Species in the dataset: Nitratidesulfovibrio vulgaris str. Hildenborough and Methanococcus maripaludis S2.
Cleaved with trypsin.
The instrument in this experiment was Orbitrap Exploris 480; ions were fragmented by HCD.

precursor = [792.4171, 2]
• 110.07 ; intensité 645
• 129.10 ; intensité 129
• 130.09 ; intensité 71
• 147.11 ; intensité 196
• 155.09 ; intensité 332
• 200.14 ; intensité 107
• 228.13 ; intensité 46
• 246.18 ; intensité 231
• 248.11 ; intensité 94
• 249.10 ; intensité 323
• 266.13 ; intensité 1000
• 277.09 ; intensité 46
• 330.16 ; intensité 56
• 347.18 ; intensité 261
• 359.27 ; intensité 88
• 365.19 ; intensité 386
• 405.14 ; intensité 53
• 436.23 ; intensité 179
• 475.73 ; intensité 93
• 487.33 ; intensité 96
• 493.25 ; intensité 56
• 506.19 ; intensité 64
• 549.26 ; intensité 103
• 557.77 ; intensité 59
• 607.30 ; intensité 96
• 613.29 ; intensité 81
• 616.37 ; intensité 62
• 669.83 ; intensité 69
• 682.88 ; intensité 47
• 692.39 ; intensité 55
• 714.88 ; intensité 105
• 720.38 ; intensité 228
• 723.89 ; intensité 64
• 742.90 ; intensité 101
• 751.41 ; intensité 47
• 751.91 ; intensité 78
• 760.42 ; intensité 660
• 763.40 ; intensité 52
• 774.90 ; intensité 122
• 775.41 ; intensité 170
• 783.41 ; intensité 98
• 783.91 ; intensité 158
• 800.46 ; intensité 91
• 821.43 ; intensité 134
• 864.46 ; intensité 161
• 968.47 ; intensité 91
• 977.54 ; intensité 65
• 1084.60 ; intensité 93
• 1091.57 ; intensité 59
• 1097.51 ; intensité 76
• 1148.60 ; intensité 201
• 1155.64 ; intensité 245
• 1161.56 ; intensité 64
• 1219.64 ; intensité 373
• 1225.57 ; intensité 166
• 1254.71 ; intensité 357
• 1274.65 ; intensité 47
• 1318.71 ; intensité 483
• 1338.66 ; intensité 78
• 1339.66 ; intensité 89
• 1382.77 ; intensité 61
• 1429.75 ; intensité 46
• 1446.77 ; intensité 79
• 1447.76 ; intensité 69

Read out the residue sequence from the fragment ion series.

A neutral mass of 1582.820 Da follows from the precursor at m/z 792.4171 with charge 2+.

The y series is read from the C-terminus and starts from water plus a proton (19.018):
y1 147.11: +128.09 = K
y2 246.18: +99.07 = V
y3 359.27: +113.09 = L/I
y4 487.33: +128.06 = Q
y5 616.37: +129.04 = E
y6 763.40: +147.03 = M(+15.99)
y7 864.46: +101.06 = T
y8 977.54: +113.08 = L/I
y9 1091.57: +114.03 = N
y10 1148.60: +57.03 = G
y11 1219.64: +71.04 = A
y12 1318.71: +99.07 = V
y13 1446.77: +128.06 = Q
From the end of the y ladder to the whole peptide (MH+): 137.06 = H

b ladder, starting at 1.007 for a proton, read from the N-terminus:
b2 266.13: +265.12 = a gap consistent with H + Q
b3 365.19: +99.06 = V
b4 436.23: +71.04 = A
b5 493.25: +57.02 = G
b6 607.30: +114.05 = N
b7 720.38: +113.08 = L/I
b8 821.43: +101.05 = T
b9 968.47: +147.04 = M(+15.99)
b10 1097.51: +129.04 = E
b11 1225.57: +128.06 = Q
b12 1338.66: +113.09 = L/I
Delta mass, final b ion to full peptide (MH+ minus water): 227.16 = a gap consistent with A + R, or K + V

Record: peptide HQVAGNITM[Oxidation]EQIVK, matched; mass 1582.814 Da, calculated. Note that the steps do not separate L from I.

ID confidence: 99%
Fragment ions: 110.07 (immonium H), 129.10 (y1-H2O), 130.09 (y1-NH3), 147.11 (y1), 200.14 (internal-QV-CO), 228.13 (internal-QV), 246.18 (y2), 248.11 (b2-H2O), 249.10 (b2-NH3), 266.13 (b2), 277.09 (internal-M[Oxidation]E), 347.18 (b3-H2O), 359.27 (y3), 365.19 (b3), 405.14 (internal-M[Oxidation]EQ), 436.23 (b4), 475.73 (b9-H2O²⁺), 487.33 (y4), 493.25 (b5), 506.19 (internal-TM[Oxidation]EQ), 549.26 (b10²⁺), 607.30 (b6), 613.29 (b11²⁺), 616.37 (y5), 669.83 (b12²⁺), 714.88 (y13-H2O²⁺), 720.38 (b7), 723.89 (y13²⁺), 760.42 (p-CH4SO²⁺), 763.40 (y6), 783.41 (p-H2O²⁺), 783.91 (p-NH3²⁺), 800.46 (y7-CH4SO), 821.43 (b8), 864.46 (y7), 968.47 (b9), 977.54 (y8), 1084.60 (y10-CH4SO), 1091.57 (y9), 1097.51 (b10), 1148.60 (y10), 1155.64 (y11-CH4SO), 1161.56 (b11-CH4SO), 1219.64 (y11), 1225.57 (b11), 1254.71 (y12-CH4SO), 1274.65 (b12-CH4SO), 1318.71 (y12), 1338.66 (b12), 1339.66 (b12 iso1), 1382.77 (y13-CH4SO), 1429.75 (y13-NH3), 1446.77 (y13)